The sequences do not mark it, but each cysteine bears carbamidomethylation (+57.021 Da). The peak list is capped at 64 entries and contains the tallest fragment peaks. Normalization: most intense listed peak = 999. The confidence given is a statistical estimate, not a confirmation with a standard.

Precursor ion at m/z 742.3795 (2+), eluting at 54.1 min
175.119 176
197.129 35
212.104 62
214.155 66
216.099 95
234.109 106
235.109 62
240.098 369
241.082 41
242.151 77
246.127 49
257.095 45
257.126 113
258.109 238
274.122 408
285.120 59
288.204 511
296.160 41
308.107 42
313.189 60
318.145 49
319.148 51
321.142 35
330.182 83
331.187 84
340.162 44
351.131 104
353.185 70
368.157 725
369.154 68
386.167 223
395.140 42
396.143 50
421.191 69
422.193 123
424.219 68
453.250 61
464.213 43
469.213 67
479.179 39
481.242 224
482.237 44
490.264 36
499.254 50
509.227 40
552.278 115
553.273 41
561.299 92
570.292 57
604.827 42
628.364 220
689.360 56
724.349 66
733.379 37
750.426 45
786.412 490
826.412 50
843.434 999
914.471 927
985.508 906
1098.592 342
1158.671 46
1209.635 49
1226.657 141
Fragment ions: y1 (175.119); y2 (288.204); y4 (490.264); y5 (561.299); y7 (689.360); y8 (786.412); y9 (843.434); y10 (914.471); y11 (985.508); y12 (1098.592); y13 (1226.657); b2 (258.109); b3 (386.167); b4 (499.254); b5 (570.292); y9-NH3 (826.412); y13-NH3 (1209.635); y13-H2O++ (604.827); b2-H2O (240.098); b2-NH3 (241.082); b3-H2O (368.157); b4-H2O (481.242); b5-H2O (552.278); p-H2O++ (733.379); internal GPG (212.104); internal QL-CO (214.155); internal QL (242.151); internal QQ (257.126); internal QLA (313.189)
Rank 1: EQQLAAGPGAASDLR (very high, 99%)
Modifications: none
Molecular formula: C61H102N20O23
Precursor mass error: +1.2 ppm
Explained intensity: 74%
Bonds covered: 11 of 14
Measured neutral mass: 1482.744 Da
Order not fixed by the main ion series: E1-Q2, G9-A10, S12-D13

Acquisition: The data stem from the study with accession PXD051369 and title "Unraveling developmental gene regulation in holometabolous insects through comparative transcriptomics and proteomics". Species sampled: Bombyx mori. The sample: material: whole animal; time: pupa, day 3 post-pupation; stage: pupa. Protein digestion was performed with trypsin. How were the spectra acquired? On Orbitrap Exploris 480, using HCD.